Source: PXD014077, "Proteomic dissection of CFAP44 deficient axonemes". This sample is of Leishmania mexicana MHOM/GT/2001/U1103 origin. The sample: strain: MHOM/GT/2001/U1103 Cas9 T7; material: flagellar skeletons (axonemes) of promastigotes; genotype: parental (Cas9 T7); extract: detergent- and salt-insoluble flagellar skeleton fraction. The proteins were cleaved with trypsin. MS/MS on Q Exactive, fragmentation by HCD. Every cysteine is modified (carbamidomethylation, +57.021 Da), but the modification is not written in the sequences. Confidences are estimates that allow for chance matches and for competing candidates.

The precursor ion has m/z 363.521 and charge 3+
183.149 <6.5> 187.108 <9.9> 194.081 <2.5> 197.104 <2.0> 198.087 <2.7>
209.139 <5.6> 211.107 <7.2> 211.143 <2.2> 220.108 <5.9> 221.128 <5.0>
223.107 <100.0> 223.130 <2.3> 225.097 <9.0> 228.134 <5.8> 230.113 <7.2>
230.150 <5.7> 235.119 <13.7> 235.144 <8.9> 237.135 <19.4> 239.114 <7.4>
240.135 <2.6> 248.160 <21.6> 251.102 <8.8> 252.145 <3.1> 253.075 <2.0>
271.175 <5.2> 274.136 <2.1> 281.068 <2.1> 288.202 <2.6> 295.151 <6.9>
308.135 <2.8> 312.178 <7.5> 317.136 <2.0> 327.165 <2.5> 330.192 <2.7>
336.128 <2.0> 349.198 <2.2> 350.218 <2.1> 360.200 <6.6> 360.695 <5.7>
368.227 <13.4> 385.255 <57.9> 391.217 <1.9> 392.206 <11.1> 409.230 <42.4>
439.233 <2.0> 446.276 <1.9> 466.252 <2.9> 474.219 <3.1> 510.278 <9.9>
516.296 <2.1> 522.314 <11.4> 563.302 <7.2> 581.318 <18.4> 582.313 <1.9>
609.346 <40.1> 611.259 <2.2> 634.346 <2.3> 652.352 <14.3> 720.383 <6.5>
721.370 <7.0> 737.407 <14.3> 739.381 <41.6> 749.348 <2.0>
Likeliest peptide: YSVSAATPHR (confidence 99%)
Modifications: none
Formula: C47H73N15O15
Bond coverage: 7 of 9
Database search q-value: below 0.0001
Protein: Flagellar attachment zone protein 1 conserved domain-containing protein (LMXM_25_1060, E9AXI5)
Position in protein: 742-751
Observed mass: 1087.541 Da
Fragment matches: {"internal-SV": 187.108, "a2": 223.107, "internal-SAA": 230.113, "internal-PH": 235.119, "b2": 251.102, "y2-NH3": 295.151, "y2": 312.178, "y3-H2O": 391.217, "y3-NH3": 392.206, "y3": 409.230, "y4": 510.278, "y5-H2O": 563.302, "y5": 581.318, "y6-H2O": 634.346, "y6": 652.352, "y7-H2O": 721.370, "y7": 739.381}
Probably co-isolated: SYVQSHPLR, charge 3, m/z 362.86; its peaks: y2 288.202, y3 385.255, y4 522.314, y5 609.346, y6 737.407